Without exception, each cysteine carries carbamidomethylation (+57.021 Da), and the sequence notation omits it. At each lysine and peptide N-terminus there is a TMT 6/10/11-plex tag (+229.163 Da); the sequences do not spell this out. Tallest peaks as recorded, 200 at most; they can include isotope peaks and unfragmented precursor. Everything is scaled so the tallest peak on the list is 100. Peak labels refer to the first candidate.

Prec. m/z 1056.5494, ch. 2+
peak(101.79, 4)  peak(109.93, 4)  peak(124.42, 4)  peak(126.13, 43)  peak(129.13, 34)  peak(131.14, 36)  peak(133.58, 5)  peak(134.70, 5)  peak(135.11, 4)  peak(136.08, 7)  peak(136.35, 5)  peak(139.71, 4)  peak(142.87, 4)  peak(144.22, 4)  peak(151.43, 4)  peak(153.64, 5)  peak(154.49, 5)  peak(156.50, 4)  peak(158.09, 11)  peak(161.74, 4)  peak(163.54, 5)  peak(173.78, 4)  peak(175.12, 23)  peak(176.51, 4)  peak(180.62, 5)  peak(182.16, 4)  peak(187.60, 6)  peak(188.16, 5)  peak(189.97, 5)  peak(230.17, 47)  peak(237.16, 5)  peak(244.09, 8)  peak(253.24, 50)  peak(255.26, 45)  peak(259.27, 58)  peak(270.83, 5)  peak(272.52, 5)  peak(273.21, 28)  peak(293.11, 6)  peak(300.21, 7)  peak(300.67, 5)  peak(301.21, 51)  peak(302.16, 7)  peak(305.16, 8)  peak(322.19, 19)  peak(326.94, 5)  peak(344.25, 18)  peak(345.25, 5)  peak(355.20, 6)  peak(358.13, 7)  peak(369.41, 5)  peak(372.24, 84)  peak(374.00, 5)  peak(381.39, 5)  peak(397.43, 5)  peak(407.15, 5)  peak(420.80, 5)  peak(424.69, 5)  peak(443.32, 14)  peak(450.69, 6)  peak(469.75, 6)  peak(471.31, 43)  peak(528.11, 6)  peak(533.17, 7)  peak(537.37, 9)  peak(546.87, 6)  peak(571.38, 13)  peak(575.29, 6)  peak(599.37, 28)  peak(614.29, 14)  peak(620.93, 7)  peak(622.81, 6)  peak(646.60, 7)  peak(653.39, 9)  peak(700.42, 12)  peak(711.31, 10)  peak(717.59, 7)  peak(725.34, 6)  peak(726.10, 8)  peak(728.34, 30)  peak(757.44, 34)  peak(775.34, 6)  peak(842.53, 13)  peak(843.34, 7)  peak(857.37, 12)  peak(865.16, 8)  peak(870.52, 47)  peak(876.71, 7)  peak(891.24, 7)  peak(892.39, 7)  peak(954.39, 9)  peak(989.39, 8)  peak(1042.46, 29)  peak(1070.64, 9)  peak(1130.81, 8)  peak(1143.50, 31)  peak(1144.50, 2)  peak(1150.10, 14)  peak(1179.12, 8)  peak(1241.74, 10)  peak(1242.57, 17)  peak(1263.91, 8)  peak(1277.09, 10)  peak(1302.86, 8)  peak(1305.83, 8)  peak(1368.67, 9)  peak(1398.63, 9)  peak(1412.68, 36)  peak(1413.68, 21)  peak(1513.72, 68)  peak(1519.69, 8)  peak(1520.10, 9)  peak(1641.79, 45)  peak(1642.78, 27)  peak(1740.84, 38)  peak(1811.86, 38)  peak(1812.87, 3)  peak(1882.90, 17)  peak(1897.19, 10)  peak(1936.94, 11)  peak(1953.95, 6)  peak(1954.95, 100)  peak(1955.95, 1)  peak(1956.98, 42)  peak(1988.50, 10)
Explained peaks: 175.12: y1+; 322.19: y2+; 614.29: y4+; 728.34: y5+; 857.37: y6+; 1042.46: y8+; 1143.50: y9+; 1242.57: y10+; 1412.68: y12+; 1513.72: y13+; 1641.79: y14+; 1740.84: y15+; 301.21: b1+; 372.24: b2+; 471.31: b3+; 599.37: b4+; 700.42: b5+; 757.44: b6+; 870.52: b7+; 1070.64: b9+; 158.09: y1-NH3+; 305.16: y2-NH3+; 711.31: y5-NH3+; 954.39: y7-NH3+; 273.21: a1+; 344.25: a2+; 443.32: a3+; 571.38: a4+; 842.53: a7+; 244.09: int NE; 293.11: int YE; 358.13: int NEN; 407.15: int ENY; 136.08: Imm-Y; 230.17: intact tag; 126.13: tag reporter; 129.13: tag reporter; 131.14: tag reporter; 345.25: a2+ isotope; 1144.50: y9+ isotope; 1413.68: y12+ isotope; 1642.78: y14+ isotope
Proposed sequence: AAVQTGLVTANENYEFR
Match confidence: 99%
PTMs: only the fixed ones; Mass error: -0.4 ppm; Bonds covered: 14 of 16

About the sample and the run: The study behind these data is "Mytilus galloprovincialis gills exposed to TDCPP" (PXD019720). Sample species: Mytilus galloprovincialis. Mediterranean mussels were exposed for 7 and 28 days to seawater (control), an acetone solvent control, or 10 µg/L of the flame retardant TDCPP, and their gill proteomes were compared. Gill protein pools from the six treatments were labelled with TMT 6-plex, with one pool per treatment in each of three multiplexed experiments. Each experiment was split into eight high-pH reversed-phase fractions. Protein cleavage by trypsin. MS/MS acquired on LTQ Orbitrap Elite.